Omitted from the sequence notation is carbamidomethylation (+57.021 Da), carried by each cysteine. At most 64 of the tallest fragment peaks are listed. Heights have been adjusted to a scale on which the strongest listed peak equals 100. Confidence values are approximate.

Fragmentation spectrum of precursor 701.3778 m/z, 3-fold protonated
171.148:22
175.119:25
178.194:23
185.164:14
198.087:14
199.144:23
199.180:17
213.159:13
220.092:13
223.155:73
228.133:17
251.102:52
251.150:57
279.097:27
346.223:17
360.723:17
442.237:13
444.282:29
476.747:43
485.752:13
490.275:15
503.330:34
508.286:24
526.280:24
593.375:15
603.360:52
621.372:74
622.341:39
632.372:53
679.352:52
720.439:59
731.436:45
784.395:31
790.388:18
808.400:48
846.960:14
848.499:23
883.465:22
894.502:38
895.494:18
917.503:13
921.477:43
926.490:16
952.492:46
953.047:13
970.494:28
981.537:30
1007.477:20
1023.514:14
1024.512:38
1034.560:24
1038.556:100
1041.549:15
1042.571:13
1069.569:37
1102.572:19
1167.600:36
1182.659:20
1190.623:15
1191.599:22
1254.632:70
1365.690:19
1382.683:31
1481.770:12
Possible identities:
1. HILGSIVQSEGSYVESLKR (confidence 99%)
Mods: none
Theoretical neutral mass: 2101.1168 Da
Explained intensity: 55%
Bonds covered: 13 of 18
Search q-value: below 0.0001
Taxon: Homo sapiens
Stretches of unproven order: H1-I2, L3-S5, S16-K18
Fragment matches:
  1038.556 y9
  621.372 b6
  223.155 a2
  1254.632 y11
  720.439 b7
  251.150 b2
  632.372 y5
  251.102 internal SY
  603.360 b6-H2O
  731.436 y6
  894.502 y7
  1167.600 y10
  503.330 y4
  1382.683 y12
  981.537 y8
  175.119 y1
  508.286 b5
  848.499 b8
  1191.599 b12-NH3
  228.133 internal VQ
  360.723 b7(2+)
  346.223 b3-H2O
  926.490 y17(2+)
  1190.623 b12-H2O
  490.275 b5-H2O
  593.375 a6
  185.164 internal IV-CO
  213.159 internal IV
  1481.770 y13
Probably co-isolated: NSDRTPLVSVLLEGPPHSGK, 3+, precursor 701.71. Ions: y7 679.352, b7 784.395, b8 883.465, y9 921.477, b9 970.494, y10 1034.560, b10 1069.569

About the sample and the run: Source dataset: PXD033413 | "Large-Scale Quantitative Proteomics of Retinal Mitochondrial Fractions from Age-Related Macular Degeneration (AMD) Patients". Sample origin: Homo sapiens. The sample: material: retinal pigment epithelium, organelle-enriched fraction; clinical group: no AMD (Minnesota Grading System stage 1). Protease: trypsin. Recorded on Orbitrap Fusion Lumos.